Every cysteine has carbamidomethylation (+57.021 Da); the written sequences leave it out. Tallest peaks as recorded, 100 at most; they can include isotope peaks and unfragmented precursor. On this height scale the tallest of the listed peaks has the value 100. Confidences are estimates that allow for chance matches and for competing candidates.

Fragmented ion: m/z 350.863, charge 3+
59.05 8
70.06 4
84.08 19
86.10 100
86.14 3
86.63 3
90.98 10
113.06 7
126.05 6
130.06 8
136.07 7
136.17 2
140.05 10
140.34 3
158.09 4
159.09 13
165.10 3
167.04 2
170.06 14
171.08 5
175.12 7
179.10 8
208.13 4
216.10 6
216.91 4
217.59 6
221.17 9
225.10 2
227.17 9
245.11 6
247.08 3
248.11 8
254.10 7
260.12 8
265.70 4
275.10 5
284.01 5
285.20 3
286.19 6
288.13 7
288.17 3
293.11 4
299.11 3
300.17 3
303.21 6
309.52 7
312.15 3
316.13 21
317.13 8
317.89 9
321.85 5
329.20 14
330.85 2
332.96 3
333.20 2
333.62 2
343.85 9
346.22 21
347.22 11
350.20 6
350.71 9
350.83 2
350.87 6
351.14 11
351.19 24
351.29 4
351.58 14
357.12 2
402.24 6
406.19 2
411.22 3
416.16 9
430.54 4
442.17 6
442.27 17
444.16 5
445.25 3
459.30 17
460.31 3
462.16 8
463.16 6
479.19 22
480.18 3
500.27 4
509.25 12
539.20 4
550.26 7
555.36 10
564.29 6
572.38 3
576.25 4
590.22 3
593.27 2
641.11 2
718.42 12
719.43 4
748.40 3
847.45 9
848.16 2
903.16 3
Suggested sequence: WEYLLK[+43.0058]R (confidence 0.90)
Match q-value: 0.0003
From protein: ABC transporter permease (dppB, I3R0P5)
Protein positions: 4-10
Protein's organism: Haloferax mediterranei
Observed mass: 1049.567 Da
Labelled peaks: 86.10 imm. L/I | 136.07 imm. Y | 158.09 y1-NH3 | 159.09 imm. W | 165.10 y2-NH3++ | 175.12 y1 | 288.13 a2 | 316.13 b2 | 317.13 b2 isotope | 346.22 y2 | 347.22 y2 isotope | 406.19 internal EYL | 442.27 y3-NH3 | 459.30 y3 | 479.19 b3 | 555.36 y4-NH3 | 572.38 y4 | 718.42 y5-NH3 | 719.43 y5-NH3 isotope

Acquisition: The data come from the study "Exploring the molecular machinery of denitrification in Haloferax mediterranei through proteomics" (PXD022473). Source species: Haloferax mediterranei ATCC 33500. Sample conditions: strain: R-4 (ATCC 33500); material: membrane fraction (detergent micelles); genotype: wild type; treatment: anaerobic with 50 mM nitrate (denitrifying); time: 6 days anaerobic incubation; medium: 20% salt water with 0.5% yeast extract; extract: Triton X-100 solubilised membrane proteins; method: reversed-phase peptide LC, positive ESI QTOF, Auto MS/MS. Protease for the digest: trypsin. Precursor fragmentation: CID.